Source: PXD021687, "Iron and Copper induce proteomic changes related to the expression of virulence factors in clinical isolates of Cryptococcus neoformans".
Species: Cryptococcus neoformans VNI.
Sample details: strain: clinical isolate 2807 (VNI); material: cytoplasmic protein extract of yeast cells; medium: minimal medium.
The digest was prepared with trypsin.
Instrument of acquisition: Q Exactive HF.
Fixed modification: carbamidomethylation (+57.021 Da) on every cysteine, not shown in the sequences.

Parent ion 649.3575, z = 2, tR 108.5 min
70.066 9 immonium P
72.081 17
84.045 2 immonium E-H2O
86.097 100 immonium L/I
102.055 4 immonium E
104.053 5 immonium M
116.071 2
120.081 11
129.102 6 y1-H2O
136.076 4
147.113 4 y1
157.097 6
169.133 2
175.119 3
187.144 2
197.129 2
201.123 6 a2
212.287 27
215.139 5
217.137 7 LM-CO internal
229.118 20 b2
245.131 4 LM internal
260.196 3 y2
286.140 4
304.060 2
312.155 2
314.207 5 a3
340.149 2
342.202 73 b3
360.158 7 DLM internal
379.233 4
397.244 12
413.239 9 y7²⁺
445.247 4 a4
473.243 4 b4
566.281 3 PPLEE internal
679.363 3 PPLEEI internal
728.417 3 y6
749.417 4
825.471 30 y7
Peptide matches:
1. LDLMPPLEEIK (prob. 0.99)
Formula: C59H100N12O18S; Calculated mass: 1296.6999 Da; Precursor error: +0.4 ppm; Backbone bonds with an ion: 6 of 10; Precursor neutral mass: 1296.700 Da